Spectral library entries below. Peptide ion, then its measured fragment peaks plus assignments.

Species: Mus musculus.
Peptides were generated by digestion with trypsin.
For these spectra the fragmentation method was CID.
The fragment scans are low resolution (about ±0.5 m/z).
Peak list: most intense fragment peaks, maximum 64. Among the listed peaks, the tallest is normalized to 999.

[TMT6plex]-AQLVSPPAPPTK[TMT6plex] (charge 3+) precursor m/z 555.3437
266.11	26	?
287.65	22	?
327.07	27	?
336.26	999	y4 2+
353.17	23	?
355.72	35	?
376.29	25	?
404.20	41	?
413.34	18	?
442.23	21	?
450.18	19	?
461.83	42	?
468.73	722	y7 2+
469.79	23	?
473.18	27	?
477.49	26	?
495.74	18	?
496.63	16	?
497.35	269	b8 2+
503.05	19	?
505.68	230	?
512.29	216	y8 2+
516.14	16	?
520.46	433	?
521.62	29	?
523.24	31	?
528.83	360	?
533.68	30	?
534.42	16	?
537.50	883	?
539.31	105	?
540.30	20	?
540.94	23	?
543.02	32	?
544.85	21	?
545.89	144	b9 2+
548.47	17	?
549.34	107	p-H2O 3+
573.20	16	?
574.15	55	y3
594.08	39	?
596.03	21	?
598.92	69	?
609.08	16	?
641.15	86	b4
642.27	24	b4 13C
650.73	16	?
668.81	18	?
671.14	178	y4
672.20	41	y4 13C
681.98	18	?
696.65	24	?
710.23	28	b5-H2O
727.25	20	?
728.19	338	b5
729.20	71	b5 13C
753.44	49	?
754.75	45	?
755.42	27	?
839.28	30	y6
935.32	18	?
993.29	325	b8
994.27	82	b8 13C
1010.10	26	?
Confidence: 0.99

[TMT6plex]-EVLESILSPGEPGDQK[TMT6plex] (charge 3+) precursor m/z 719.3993
284.09	156	?
371.21	99	?
376.24	77	y1
387.26	284	y5 2+
441.80	60	?
450.72	100	b6 2+
504.33	55	?
507.20	204	b7 2+
507.95	46	?
528.84	999	y8 2+
547.15	87	?
548.44	46	?
550.79	420	b8 2+
563.22	57	y9-H2O 2+
572.36	395	y9 2+
590.18	69	b9-H2O 2+
618.12	56	?
618.92	88	b10-H2O 2+
620.24	226	y10-NH3 2+ or y10-H2O 2+
640.14	51	?
654.35	50	?
660.15	75	?
676.32	57	?
684.07	680	?
687.27	87	?
688.59	114	?
690.69	58	?
691.30	372	?
692.36	659	b11 2+
697.99	230	?
698.92	105	?
701.14	61	?
701.93	157	?
702.84	107	?
704.08	147	?
705.03	60	?
706.08	49	?
707.40	325	?
709.30	53	?
710.25	95	?
713.23	138	p-H2O 3+
733.50	65	?
734.75	99	?
746.92	64	?
748.18	72	?
752.10	46	?
761.62	55	?
773.23	663	y5
774.23	128	y5 13C
787.13	158	b5
805.07	54	?
805.81	57	?
835.24	75	?
837.70	47	?
851.11	103	?
900.36	89	b6
1013.39	208	b7
1014.40	69	b7 13C
1056.40	264	y8
1057.56	53	y8 13C
1100.43	550	b8
1101.43	184	b8 13C
1143.34	51	y9
1383.56	92	b11
Confidence: 0.99

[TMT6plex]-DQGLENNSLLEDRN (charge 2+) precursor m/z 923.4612
272.12	17	?
289.20	28	y2
345.23	59	b1
402.28	38	?
403.12	23	?
404.11	31	y3
530.18	26	b3
565.25	23	?
566.20	40	?
589.97	23	?
615.21	17	?
628.97	14	?
643.31	22	b4
646.32	35	y5
766.02	18	?
772.29	72	b5
776.31	37	?
785.07	24	?
813.55	16	?
832.02	17	?
839.95	14	?
843.30	20	?
845.21	39	?
846.20	32	?
848.42	35	?
857.46	112	b13 2+
866.44	226	?
870.66	34	?
878.92	36	?
879.96	19	?
882.85	25	?
886.32	28	b6
887.89	31	?
888.75	17	?
890.61	14	?
897.07	14	?
898.97	19	?
899.85	21	?
901.38	21	?
902.77	47	?
903.93	16	?
905.26	44	?
906.25	137	?
908.11	62	?
914.00	23	?
914.90	999	p-H2O 2+
916.83	24	?
960.50	38	y8
1000.45	20	b7
1057.36	17	?
1062.84	16	?
1074.35	60	y9
1087.48	32	b8
1200.66	46	b9
1203.53	34	y10
1313.60	40	b10
1316.69	17	?
1373.58	25	y12
1442.81	76	b11
1484.54	48	y13-NH3
1501.60	47	y13
1557.62	120	b12
1558.46	30	b12 13C
1688.58	23	?
Confidence: 0.99